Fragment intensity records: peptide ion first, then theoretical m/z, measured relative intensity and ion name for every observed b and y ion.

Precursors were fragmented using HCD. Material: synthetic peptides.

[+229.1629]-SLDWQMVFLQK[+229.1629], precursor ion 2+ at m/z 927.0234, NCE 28
317.202[10] "b1"
376.276[27] "y1"
430.286[12] "b2"
504.334[21] "y2"
545.313[100] "b3"
617.418[23] "y3"
731.393[16] "b4"
764.487[37] "y4"
859.451[20] "b5"
863.555[18] "y5"
990.492[25] "b6"
994.596[20] "y6"
1089.560[27] "b7"
1122.654[12] "y7"
1236.628[14] "b8"
1308.734[50] "y8"
1349.713[13] "b9"
1423.760[9] "y9"
1477.771[11] "b10"

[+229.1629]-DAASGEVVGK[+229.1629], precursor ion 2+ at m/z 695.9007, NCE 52
345.197[100] "b1"
376.276[11] "y1"
416.234[48] "b2"
433.297[23] "y2"
487.271[27] "b3"
532.366[11] "y3"
574.303[14] "b4"
631.325[20] "b5"
631.434[2] "y4"
760.367[30] "b6"
817.498[1] "y6"
859.436[4] "b7"

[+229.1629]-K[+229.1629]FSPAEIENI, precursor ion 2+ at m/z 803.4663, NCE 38
132.102[3] "y1"
246.145[6] "y2"
495.313[19] "b5++"
559.834[100] "b6++"
587.428[7] "b1"
616.376[22] "b7++"
680.897[22] "b8++"
734.497[3] "b2"
737.919[7] "b9++"
821.529[5] "b3"
989.618[2] "b5"
1118.661[10] "b6"
1231.745[2] "b7"
1360.788[1] "b8"